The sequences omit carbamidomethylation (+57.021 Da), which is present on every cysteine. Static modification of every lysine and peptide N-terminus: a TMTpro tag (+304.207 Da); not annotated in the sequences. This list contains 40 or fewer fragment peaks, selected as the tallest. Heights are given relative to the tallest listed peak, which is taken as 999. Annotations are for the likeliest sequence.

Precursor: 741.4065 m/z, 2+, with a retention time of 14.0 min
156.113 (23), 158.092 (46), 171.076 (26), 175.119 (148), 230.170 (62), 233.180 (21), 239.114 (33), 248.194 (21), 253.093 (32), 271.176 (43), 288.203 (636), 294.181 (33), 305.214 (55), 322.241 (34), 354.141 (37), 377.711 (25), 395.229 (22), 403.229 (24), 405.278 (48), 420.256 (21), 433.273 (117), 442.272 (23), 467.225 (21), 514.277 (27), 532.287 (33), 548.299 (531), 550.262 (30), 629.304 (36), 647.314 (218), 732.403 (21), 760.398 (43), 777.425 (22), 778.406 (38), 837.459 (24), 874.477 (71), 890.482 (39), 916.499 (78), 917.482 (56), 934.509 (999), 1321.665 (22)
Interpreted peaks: 175.12 = y(1) +R, 288.20 = y(2) +L, 403.23 = y(3) +D, 837.46 = y(7), 934.51 = y(8) +P, 433.27 = b(1) +Q, 548.30 = b(2) +D, 158.09 = y(1)-NH3, 271.18 = y(2)-NH3, 916.50 = y(8)-H2O, 917.48 = y(8)-NH3, 405.28 = a(1), 732.40 = parent-H2O²⁺, 239.11 = int TH, 253.09 = int HD, 294.18 = int PPV, 354.14 = int THD, 395.23 = int PPVT, 467.23 = int THDL, 532.29 = int PPVTH, 550.26 = int PVTHD, 647.31 = int PPVTHD, 305.21 = whole tag
Candidates:
1. QDPPVTHDLR: near certain, 99%
PTMs: only the fixed ones
Elemental formula: C58[13C]7H105N17[15N]2O20
Precursor mass error: +1.7 ppm
Bonds covered: 6 of 9
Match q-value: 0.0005
Measured neutral mass: 1480.798 Da
Residues the ladder does not order: P4-H7

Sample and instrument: Organism(s): Rattus norvegicus. Sample conditions: material: whole brain. The proteins were cleaved with trypsin. MS instrument: Orbitrap Fusion | fragmentation: HCD.